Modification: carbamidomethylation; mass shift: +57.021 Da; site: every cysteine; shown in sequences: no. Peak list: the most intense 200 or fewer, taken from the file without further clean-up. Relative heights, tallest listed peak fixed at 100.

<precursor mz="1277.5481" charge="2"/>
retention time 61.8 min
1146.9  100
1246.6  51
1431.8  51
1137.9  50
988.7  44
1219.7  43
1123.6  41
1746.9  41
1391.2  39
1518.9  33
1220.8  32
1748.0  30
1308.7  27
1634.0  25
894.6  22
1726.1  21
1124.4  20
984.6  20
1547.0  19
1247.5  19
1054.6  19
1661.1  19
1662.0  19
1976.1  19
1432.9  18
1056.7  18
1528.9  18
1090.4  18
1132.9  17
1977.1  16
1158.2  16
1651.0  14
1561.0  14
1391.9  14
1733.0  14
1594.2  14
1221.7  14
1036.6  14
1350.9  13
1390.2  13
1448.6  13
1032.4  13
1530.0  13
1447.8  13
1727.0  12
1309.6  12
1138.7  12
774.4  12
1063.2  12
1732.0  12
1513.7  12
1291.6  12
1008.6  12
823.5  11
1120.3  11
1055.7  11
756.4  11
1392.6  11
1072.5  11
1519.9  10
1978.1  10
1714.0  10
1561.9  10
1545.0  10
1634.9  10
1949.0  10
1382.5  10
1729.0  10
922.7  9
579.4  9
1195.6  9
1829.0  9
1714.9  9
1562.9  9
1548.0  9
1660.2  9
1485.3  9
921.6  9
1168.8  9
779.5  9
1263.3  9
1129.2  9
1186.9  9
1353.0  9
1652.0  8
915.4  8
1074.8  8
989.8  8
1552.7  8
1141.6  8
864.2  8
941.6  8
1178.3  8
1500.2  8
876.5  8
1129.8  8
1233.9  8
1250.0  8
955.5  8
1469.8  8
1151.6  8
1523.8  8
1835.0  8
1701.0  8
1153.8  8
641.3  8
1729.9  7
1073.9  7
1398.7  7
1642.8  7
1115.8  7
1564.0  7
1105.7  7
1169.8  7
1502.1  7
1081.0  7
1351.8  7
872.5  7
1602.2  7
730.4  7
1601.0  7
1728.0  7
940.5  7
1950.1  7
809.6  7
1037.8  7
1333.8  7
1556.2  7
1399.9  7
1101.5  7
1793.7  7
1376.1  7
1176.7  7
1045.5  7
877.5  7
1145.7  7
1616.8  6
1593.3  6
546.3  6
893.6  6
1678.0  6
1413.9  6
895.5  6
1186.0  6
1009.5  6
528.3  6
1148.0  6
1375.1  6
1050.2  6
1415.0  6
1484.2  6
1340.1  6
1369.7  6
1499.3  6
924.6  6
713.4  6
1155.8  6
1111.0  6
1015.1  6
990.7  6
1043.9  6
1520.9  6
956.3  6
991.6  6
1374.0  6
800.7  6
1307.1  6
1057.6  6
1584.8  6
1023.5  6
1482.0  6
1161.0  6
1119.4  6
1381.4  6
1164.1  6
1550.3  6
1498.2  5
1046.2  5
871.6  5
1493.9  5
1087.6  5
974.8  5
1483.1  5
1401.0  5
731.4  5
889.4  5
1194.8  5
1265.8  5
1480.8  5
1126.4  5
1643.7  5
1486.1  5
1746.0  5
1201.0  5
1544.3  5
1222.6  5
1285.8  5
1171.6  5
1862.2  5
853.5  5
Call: SFNDDPFANDGKPIDISDDDLPF
Confidence in the match: secure
Elemental formula: C113H160N26O42; Calculated monoisotopic mass: 2553.1183 Da; Share of listed intensity explained: 38%; Bonds covered: 11 of 22
Assigned peaks: 921.6 [y_8]; 1036.6 [y_9]; 1246.6 [y_11]; 1431.8 [y_13]; 1547.0 [y_14]; 1661.1 [y_15]; 1732.0 [y_16]; 1976.1 [y_18]; 988.7 [y_18(2+)]; 579.4 [b_5]; 823.5 [b_7]; 894.6 [b_8]; 1008.6 [b_9]; 1123.6 [b_10]; 1308.7 [b_12]; 1518.9 [b_14]; 1634.0 [b_15]; 1746.9 [b_16]; 1949.0 [b_18]; 1146.9 [b_21(2+)]; 1413.9 [y_13-H2O]; 1528.9 [y_14-H2O]; 876.5 [b_8-H2O]; 1105.7 [b_10-H2O]; 1291.6 [b_12-NH3]; 1616.8 [b_15-NH3]; 1729.0 [b_16-H2O]; 895.5 [b_8 isotope]; 1009.5 [b_9 isotope]; 1037.8 [y_9 isotope]; 1124.4 [b_10 isotope]; 1247.5 [y_11 isotope]; 1309.6 [b_12 isotope]; 1415.0 [y_13-H2O isotope]; 1432.9 [y_13 isotope]; 1519.9 [b_14 isotope]; 1530.0 [y_14-H2O isotope]; 1548.0 [y_14 isotope]; 1634.9 [b_15 isotope]; 1662.0 [y_15 isotope]; 1733.0 [y_16 isotope]; 1748.0 [b_16 isotope]; 1950.1 [b_18 isotope]; 1977.1 [y_18 isotope]

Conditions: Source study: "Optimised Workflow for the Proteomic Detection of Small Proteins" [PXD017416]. The sample comes from Bacillus subtilis subsp. subtilis str. 168. The proteins underwent trypsin digestion. The method of fragmentation was CID. Expect fragment mass errors of up to 0.5 m/z.